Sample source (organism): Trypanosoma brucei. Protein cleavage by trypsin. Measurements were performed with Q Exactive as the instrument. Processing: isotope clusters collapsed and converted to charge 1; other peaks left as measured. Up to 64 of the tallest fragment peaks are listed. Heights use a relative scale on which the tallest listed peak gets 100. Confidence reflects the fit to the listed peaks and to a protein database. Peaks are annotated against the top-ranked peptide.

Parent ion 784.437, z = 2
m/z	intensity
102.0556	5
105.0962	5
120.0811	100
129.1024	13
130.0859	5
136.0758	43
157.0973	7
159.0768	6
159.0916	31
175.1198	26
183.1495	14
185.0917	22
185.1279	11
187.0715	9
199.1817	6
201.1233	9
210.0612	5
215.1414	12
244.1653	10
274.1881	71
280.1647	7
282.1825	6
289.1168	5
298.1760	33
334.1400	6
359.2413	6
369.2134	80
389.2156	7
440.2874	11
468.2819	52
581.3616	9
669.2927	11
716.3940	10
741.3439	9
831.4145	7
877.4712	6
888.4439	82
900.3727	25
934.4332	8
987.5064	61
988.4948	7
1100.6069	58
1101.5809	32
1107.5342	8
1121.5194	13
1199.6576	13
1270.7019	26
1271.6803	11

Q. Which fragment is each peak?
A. 175.1198 y1 +R, 274.1881 y2 +V, 389.2156 y3 +D, 716.3940 y6 +VLD, 831.4145 y7 +D, 888.4439 y8 +G, 987.5064 y9 +V, 1100.6069 y10 +I, 1199.6576 y11 +V, 1270.7019 y12 +A, 185.0917 b2 +SP, 298.1760 b3 +I, 369.2134 b4 +A, 468.2819 b5 +V, 581.3616 b6 +I, 280.1647 b3-H2O, 157.0973 a2, 440.2874 a5, 185.1279 int. IA, 282.1825 int. PIA

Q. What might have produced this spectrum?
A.
1) SPIAVIVGDVLDDVR: confident, 99%

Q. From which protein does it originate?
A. Large ribosomal subunit protein eL18 (RPL18-A, P50885), residues 84 to 98.

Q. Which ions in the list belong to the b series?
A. b2, b3, b4, b5 and b6.

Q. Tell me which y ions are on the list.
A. y1, y2, y3, y6, y7, y8, y9, y10, y11 and y12.

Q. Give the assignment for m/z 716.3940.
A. For m/z 716.3940, the assignment is y6: the last 6 residues (VLDDVR), charge 1+.